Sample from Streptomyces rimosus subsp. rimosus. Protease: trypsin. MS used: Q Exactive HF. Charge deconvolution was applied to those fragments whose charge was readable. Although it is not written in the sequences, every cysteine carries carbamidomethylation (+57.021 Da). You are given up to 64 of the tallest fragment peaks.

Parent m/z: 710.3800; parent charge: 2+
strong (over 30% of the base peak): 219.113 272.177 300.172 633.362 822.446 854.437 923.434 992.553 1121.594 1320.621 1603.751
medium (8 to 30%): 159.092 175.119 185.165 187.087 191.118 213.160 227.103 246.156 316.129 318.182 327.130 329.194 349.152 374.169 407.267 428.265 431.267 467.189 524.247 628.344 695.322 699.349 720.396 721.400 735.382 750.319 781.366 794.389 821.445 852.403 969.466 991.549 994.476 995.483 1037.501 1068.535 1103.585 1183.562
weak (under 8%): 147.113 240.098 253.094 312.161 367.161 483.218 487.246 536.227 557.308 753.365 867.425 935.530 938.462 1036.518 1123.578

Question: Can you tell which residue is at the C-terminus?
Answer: K = lysine.

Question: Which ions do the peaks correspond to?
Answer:
ion	m/z
a2+	272.177
b2+	300.172
y5+	633.362
b9-H2O+	995.483
W immonium	159.092
y9+	991.549
y7+	821.445
y3+	407.267
y6+	720.396
internal PEF	374.169
y1+	147.113

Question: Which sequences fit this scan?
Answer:
1. LWEGLTSPEFLK (99%)